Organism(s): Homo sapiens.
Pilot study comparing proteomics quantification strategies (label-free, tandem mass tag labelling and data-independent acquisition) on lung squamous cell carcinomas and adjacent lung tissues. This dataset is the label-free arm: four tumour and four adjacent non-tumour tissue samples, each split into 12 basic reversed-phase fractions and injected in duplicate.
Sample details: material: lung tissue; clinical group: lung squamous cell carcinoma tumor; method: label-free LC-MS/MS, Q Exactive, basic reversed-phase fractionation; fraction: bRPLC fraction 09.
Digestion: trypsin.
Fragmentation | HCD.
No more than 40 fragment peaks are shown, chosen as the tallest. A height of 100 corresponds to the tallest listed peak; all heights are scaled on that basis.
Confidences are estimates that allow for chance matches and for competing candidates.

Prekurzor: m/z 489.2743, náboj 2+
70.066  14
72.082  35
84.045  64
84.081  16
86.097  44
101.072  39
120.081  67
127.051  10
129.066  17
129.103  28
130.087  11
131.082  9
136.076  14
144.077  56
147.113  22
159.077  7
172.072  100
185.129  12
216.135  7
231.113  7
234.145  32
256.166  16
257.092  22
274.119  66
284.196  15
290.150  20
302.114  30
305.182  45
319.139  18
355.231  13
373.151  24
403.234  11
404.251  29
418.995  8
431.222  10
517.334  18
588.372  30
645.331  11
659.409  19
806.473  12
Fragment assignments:
172.072,b1
120.081,F immonium
84.045,Q-NH3 immonium
144.077,a1
305.182,y3
86.097,L/I immonium
101.072,Q immonium
72.082,V immonium
234.145,y2
302.114,b2-NH3
588.372,y6
404.251,y4
129.103,y1-H2O
373.151,b3-NH3
147.113,y1
290.150,int. FAA
659.409,y7
319.139,b2
517.334,y5
84.081,K-NH3 immonium
256.166,int. AAL
284.196,int. ALV
355.231,int. AALV
185.129,int. AL
806.473,y8
130.087,y1-NH3
403.234,int. FAAL
131.082,int. AS-CO
159.077,int. AS
216.135,y2-H2O
Match: (carb)-QFAALVASK
Confidence: 99%
Calculated monoisotopic mass: 976.5342 Da | Intensity explained: 83% | Cleavages seen: 8 of 8 | From protein: 26S proteasome non-ATPase regulatory subunit 1 (PSMD1, Q99460) | Organism: Homo sapiens | Neutral mass: 976.534 Da